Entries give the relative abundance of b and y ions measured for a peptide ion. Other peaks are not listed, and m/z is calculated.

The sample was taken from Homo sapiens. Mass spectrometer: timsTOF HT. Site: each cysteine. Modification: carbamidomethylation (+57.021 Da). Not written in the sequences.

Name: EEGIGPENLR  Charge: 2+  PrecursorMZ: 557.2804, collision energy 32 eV
316.114 89 b(3)
531.289 34 y(4)
628.341 23 y(5)
685.363 61 y(6)
798.447 52 y(7)
855.468 55 y(8)
984.511 100 y(9)

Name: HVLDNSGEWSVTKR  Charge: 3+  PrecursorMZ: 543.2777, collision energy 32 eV
237.135 60 b(2)
303.214 100 y(2)
350.219 82 b(3)
388.724 53 y(6)++
404.262 28 y(3)
465.246 33 b(4)
503.330 45 y(4)
579.289 28 b(5)
590.362 56 y(5)
666.321 49 b(6)
696.349 44 y(12)++
723.342 15 b(7)
745.884 44 y(13)++
776.441 51 y(6)
852.385 70 b(8)
905.484 24 y(7)
962.505 17 y(8)
1163.580 19 y(10)

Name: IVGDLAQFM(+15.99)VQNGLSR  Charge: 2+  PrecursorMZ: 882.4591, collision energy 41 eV
385.208 100 b(4)
432.257 95 y(4)
498.292 66 b(5)
546.299 46 y(5)
569.329 29 b(6)
674.358 84 y(6)
697.388 23 b(7)
773.426 22 y(7)
844.456 26 b(8)
920.462 28 y(8)
991.492 18 b(9)
1067.530 30 y(9)
1090.560 23 b(10)
1195.589 21 y(10)
1266.626 33 y(11)
1332.662 27 b(12)
1379.710 19 y(12)
1551.758 19 y(14)

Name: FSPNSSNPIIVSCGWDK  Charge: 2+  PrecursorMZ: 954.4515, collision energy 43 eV
235.108 85 b(2)
446.203 54 b(4)
505.241 23 y(4)
533.235 61 b(5)
620.267 41 b(6)
665.271 22 y(5)
734.310 69 b(7)
752.303 77 y(6)
831.363 100 b(8)
851.372 29 y(7)
944.447 33 b(9)
964.456 58 y(8)
1057.531 29 b(10)
1077.540 30 y(9)
1156.600 71 b(11)
1174.593 51 y(10)
1288.635 66 y(11)
1375.667 63 y(12)
1462.699 21 y(13)

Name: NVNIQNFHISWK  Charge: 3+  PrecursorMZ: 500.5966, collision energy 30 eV
214.119 94 b(2)
328.162 38 b(3)
420.224 100 y(3)
533.308 65 y(4)
670.367 74 y(5)
931.478 51 y(7)
1059.537 68 y(8)

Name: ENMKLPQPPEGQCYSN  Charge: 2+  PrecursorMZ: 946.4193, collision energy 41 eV
375.133 61 b(3)
616.312 94 b(5)
728.267 35 y(6)
841.424 52 b(7)
938.476 100 b(8)
1051.415 55 y(9)
1164.572 64 b(10)

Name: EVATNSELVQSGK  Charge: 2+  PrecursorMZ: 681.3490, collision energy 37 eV
229.118 38 b(2)
291.166 100 y(3)
300.155 82 b(3)
401.203 28 b(4)
419.225 65 y(4)
518.293 35 y(5)
631.377 18 y(6)
760.420 63 y(7)
847.452 35 y(8)
943.473 39 b(9)
961.495 54 y(9)
1062.543 53 y(10)
1133.580 38 y(11)